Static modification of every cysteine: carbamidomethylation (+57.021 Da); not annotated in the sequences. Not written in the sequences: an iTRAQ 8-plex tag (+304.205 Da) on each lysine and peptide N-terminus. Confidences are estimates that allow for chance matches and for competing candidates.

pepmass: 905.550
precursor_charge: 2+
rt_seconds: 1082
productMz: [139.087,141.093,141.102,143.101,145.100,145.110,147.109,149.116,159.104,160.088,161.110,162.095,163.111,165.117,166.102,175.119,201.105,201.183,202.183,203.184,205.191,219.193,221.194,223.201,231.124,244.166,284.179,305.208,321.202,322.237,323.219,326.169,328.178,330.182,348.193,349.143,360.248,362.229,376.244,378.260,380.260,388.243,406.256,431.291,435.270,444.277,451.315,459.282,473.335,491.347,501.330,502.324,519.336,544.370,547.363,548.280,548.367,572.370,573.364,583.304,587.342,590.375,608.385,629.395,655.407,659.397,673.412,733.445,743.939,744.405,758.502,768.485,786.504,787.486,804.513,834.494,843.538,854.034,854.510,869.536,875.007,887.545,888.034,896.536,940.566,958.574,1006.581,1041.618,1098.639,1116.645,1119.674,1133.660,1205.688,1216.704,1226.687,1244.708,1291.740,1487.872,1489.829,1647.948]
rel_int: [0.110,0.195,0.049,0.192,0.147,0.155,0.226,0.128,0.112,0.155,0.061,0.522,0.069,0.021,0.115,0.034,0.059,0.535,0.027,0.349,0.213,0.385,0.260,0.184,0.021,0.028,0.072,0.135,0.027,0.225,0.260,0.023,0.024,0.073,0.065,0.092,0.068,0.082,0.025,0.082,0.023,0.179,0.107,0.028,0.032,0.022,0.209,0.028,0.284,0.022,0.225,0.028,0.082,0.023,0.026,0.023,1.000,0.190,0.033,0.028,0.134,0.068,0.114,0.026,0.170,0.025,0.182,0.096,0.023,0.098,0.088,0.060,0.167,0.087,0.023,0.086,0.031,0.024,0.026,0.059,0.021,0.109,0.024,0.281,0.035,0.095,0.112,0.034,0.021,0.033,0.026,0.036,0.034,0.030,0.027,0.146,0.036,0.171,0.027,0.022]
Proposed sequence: TLATITATGQPK
Confidence in the match: high
Modified residues: only the fixed ones
Calculated mass: 1809.0821 Da
Bonds covered: 9 of 11
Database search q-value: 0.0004
Protein match: Acetylornithine aminotransferase (argD, B0JV60)
Order not fixed by the main ion series: T6-A7, G9-Q10
Matched peaks:
305.21  whole tag
378.26  a_1
406.26  b_1
451.32  y_1
491.35  a_2
501.33  b_2-H2O
519.34  b_2
548.37  y_2
572.37  b_3-H2O
590.38  b_3
659.40  y_3-NH3
673.41  b_4-H2O
733.45  y_4
786.50  b_5-H2O
804.51  b_5
834.49  y_5
887.55  b_6-H2O
896.54  precursor-H2O++
958.57  b_7-H2O
1006.58  y_7
1116.65  b_9-H2O
1119.67  y_8
1244.71  b_10-H2O
1291.74  y_10

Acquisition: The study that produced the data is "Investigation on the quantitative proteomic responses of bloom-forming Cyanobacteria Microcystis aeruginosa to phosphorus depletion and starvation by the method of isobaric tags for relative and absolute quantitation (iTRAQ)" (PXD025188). Derived from Microcystis aeruginosa. Sample conditions: strain: FACHB-905; material: cells; medium: BG-11 with varied phosphorus; time: 7 days; mixed conditions: phosphorus 5.4 mg/L (2 replicates), 0.054 mg/L (3 replicates), 0 mg/L (3 replicates); fraction: SCX fraction 5. Digest: trypsin. The peptide ions were fragmented by HCD; the mass spectrometer was Q Exactive HF.